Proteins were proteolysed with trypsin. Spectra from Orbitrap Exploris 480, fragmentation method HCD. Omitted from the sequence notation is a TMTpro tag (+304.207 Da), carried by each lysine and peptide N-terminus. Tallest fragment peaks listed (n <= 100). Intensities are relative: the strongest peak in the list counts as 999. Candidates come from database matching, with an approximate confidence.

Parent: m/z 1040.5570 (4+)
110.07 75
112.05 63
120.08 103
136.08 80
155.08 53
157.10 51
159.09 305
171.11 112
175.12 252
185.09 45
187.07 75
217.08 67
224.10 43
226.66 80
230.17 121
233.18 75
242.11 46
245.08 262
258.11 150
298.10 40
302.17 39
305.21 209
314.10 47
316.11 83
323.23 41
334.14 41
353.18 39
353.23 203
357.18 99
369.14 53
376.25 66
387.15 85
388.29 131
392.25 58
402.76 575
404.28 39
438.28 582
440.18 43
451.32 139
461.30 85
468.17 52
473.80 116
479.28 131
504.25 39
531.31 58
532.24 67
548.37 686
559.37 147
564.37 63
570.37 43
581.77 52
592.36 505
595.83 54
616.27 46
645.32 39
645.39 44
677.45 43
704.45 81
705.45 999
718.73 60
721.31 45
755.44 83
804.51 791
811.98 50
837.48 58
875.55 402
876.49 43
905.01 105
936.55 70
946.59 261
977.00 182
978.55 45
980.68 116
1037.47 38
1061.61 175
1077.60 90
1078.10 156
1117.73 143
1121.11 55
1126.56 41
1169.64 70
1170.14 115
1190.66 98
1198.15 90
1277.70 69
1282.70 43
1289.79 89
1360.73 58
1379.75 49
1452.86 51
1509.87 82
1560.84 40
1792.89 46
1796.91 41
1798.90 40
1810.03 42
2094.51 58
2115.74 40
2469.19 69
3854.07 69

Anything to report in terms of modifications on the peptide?
No reportable modification.

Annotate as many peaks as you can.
{"y1": 451.32, "y2": 548.37, "y3": 980.68, "y4": 1117.73, "y4++": 559.37, "y6": 1289.79, "y6++": 645.39, "y7": 1452.86, "y8": 1509.87, "y8++": 755.44, "y9++": 811.98, "y10++": 876.49, "y11++": 905.01, "y12++": 978.55, "y14++": 1077.60, "y14+++": 718.73, "y15++": 1121.11, "y16++": 1169.64, "y17++": 1198.15, "b1": 392.25, "b2": 479.28, "b3": 592.36, "b4": 705.45, "b5": 804.51, "b6": 875.55, "b7": 946.59, "b8": 1061.61, "b9": 1190.66, "b10": 1277.70, "b11-H2O": 1360.73, "b13-H2O": 1560.84, "a3": 564.37, "a4": 677.45, "int GP": 155.08, "int PS-CO": 157.10, "int VA": 171.11, "int PS": 185.09, "int AD": 187.07, "int ES": 217.08, "int GPS-H2O": 224.10, "int GPS": 242.11, "int DE": 245.08, "int AAD": 258.11, "int ADE-H2O": 298.10, "int STI": 302.17, "int ADE": 316.11, "int FGE": 334.14, "int VAAD": 357.18, "int AADE": 387.15, "int PTFGE": 532.24, "int HK": 570.37, "int PTFGEL": 645.32, "imm(H)": 110.07, "imm(F)": 120.08, "imm(Y)": 136.08, "imm(W)": 159.09, "tag ion": 305.21, "y14++ 13C": 1078.10, "y16++ 13C": 1170.14}

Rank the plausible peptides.
SSIIVAADESTISWGPSPTFGELGYGDHKPK
Certainty: confident
Other candidates: none close

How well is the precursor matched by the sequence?
Calc. m/z 1040.5597, error -2.6 ppm.